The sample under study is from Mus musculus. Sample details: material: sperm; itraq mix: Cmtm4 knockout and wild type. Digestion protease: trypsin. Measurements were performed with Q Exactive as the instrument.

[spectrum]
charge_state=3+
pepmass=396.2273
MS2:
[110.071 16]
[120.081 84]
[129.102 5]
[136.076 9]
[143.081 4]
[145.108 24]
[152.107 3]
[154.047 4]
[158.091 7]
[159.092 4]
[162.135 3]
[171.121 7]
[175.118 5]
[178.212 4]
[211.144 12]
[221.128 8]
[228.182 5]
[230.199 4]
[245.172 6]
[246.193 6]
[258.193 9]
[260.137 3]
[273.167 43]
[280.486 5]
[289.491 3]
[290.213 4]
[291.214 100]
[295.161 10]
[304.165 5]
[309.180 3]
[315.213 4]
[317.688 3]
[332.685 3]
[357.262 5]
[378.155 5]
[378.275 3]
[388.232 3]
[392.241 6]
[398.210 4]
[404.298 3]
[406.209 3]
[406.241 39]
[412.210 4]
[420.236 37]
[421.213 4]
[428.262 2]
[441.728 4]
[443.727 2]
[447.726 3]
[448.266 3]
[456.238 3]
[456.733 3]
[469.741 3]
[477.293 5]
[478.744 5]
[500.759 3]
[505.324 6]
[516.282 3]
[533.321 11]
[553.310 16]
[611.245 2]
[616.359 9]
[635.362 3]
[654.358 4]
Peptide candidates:
#1 (+144.10)-QFLTFDK(+144.10) [99%]
Mods: an iTRAQ 4-plex tag on the N-terminus and an iTRAQ 4-plex tag on K7
Formula: C51[13C]6H87N11[15N]2O14
Theoretical neutral mass: 1185.6637 Da
Error: -3.1 ppm
Share of listed intensity explained: 63%
Bonds covered: 6 of 6
Protein match: EF-hand domain-containing protein 1 (Efhc1, Q9D9T8)
Species: Mus musculus
Neutral mass: 1185.660 Da
Order taken from the database: none
Peak identities: {"120.08": "Imm-F", "145.11": "intact tag", "245.17": "a1", "273.17": "b1", "291.21": "y1", "388.23": "y2-H2O", "392.24": "a2", "406.24": "y2", "420.24": "b2", "505.32": "a3", "533.32": "b3", "553.31": "y3", "616.36": "b4-H2O", "654.36": "y4"}